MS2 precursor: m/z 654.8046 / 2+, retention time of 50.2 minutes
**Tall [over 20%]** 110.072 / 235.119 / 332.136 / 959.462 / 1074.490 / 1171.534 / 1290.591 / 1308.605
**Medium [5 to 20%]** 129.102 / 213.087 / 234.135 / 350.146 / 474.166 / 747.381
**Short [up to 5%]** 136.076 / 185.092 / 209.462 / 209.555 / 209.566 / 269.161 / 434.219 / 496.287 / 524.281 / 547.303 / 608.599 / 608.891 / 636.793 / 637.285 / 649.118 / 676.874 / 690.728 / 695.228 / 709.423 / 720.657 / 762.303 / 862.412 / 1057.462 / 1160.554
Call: HPDPDAELQRM
Est. probability: 0.99
Alternatives: none in contention
Mods: none
Elemental formula: C54H85N17O19S
Backbone bonds with an ion: 7 of 10
Source protein: RNA-binding protein 25 (RBM25, P49756)
Location: 555-565
Protein's organism: Homo sapiens
Fragment assignments: {"110.07": "immonium H", "185.09": "internal PD-CO", "213.09": "internal PD", "235.12": "b2", "332.14": "b3-H2O", "350.15": "b3", "434.22": "y3", "547.30": "y4", "747.38": "y6", "762.30": "b7", "862.41": "y7", "959.46": "y8", "1057.46": "y9-NH3", "1074.49": "y9", "1171.53": "y10", "1308.61": "parent"}

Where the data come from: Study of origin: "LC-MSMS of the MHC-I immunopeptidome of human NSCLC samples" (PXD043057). organism=Homo sapiens. Sample conditions: material: lung tumor tissue; clinical group: non-small cell lung carcinoma; extract: MHC class I immunoprecipitation (W6/32), eluted peptides. The workflow contained no protease digestion step. Data were collected on orbitrap.